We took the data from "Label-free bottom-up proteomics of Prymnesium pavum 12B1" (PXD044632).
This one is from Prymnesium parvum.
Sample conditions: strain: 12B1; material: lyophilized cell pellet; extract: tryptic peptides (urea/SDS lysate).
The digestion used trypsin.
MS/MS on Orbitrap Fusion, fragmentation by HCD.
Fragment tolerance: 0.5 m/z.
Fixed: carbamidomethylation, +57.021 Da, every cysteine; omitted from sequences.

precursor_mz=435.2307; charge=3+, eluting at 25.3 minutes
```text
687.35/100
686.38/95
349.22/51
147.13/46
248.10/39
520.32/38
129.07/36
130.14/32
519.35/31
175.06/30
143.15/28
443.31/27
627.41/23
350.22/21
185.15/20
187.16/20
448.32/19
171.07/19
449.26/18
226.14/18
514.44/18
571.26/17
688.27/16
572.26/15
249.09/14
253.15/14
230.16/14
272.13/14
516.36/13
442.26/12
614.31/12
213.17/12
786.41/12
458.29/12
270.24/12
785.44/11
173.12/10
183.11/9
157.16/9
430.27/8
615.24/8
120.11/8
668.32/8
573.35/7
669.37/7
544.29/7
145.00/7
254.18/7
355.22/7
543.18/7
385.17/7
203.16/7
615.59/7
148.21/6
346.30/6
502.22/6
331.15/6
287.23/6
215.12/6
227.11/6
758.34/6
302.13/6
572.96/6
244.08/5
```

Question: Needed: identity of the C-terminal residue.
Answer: K (lysine).

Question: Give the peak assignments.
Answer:
129.07,y1-H2O
147.13,y1
230.16,y2-H2O
248.10,y2
253.15,b2-NH3
270.24,b2
331.15,y3-H2O
349.22,y3
385.17,b3
430.27,y4-H2O
442.26,b4
448.32,y4
519.35,y5
571.26,b5
668.32,b6-H2O
686.38,b6
785.44,b7

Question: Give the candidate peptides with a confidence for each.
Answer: IRDGEDVAVTTK
Conf.: 99%

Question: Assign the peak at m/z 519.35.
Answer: Peak at m/z 519.35, assigned y5: the last 5 residues (AVTTK), charge 1+.

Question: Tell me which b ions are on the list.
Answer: b2, b3, b4, b5, b6 and b7.

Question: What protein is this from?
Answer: DNA/RNA-binding protein Alba-like domain-containing protein (AB1Y20_000557, A0AB34KAF1), residues 196 to 207.